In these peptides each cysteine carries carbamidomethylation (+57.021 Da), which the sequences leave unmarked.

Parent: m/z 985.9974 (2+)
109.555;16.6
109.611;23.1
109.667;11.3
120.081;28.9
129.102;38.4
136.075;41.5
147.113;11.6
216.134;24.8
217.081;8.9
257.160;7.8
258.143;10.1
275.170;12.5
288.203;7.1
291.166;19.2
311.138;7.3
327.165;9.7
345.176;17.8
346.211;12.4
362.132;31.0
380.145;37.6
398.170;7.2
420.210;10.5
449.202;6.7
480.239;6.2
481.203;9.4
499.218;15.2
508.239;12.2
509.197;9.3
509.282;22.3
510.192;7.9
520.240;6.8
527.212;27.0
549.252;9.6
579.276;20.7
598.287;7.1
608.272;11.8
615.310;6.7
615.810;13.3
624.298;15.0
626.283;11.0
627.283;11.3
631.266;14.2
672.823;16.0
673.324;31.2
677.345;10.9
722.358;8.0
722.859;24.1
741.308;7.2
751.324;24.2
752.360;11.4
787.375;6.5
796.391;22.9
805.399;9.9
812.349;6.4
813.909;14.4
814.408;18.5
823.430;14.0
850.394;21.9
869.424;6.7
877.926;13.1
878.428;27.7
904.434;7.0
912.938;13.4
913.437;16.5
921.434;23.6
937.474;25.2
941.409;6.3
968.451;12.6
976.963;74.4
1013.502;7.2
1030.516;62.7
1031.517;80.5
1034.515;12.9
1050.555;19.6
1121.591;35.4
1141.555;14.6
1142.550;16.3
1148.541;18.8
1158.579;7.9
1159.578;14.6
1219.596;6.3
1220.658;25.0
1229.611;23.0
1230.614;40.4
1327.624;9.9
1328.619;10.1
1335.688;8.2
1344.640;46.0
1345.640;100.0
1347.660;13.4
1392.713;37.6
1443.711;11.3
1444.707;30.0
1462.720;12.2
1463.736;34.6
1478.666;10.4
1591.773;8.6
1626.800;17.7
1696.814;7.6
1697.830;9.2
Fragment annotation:
mz,ion
147.113,y1
275.170,y2
346.211,y3
624.298,y5
823.430,y7
937.474,y8
1050.555,y9
1121.591,y10
1220.658,y11
1335.688,y12
1392.713,y13
1463.736,y14
1626.800,y15
813.909,y15++
878.428,y16++
216.134,b2
345.176,b3
508.239,b4
579.276,b5
751.324,b7
850.394,b8
921.434,b9
1034.515,b10
1219.596,b12
1462.720,b14
1696.814,b16
912.938,b17++
129.102,y1-H2O
257.160,y2-H2O
258.143,y2-NH3
805.399,y15-NH3++
869.424,y16-H2O++
327.165,b3-H2O
1444.707,b14-H2O
722.859,b14-H2O++
904.434,b17-NH3++
136.075,imm(Y)
814.408,y15++ 13C
913.437,b17++ 13C
1697.830,b16 13C
Proposed peptides:
1. SKEYAGDVALNAKDYAQK [99%]
Elemental formula: C86H135N23O30
Precursor error: +2.9 ppm
Share of listed intensity explained: 40%
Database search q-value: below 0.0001
Order taken from the database: S1-K2
Looks chimeric with: ESYFVDAQPQQKEEGSK, charge 2, m/z 985.46; its peaks: b2 217.081, y3 291.166, b3 380.145, y4 420.210, b4 527.212, y5 549.252, b5 626.283, y6 677.345, b6 741.308, b7 812.349, y9 1030.516, y10 1158.579, y11 1229.611, y12 1344.640, y13 1443.711

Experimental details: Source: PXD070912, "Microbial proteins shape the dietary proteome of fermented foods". Sample conditions: material: tempeh; extract: SDS lysate, S-Trap tryptic peptides. The proteins had been digested by trypsin. Mass spectrometer: Orbitrap Exploris 480. Fragmentation method: HCD.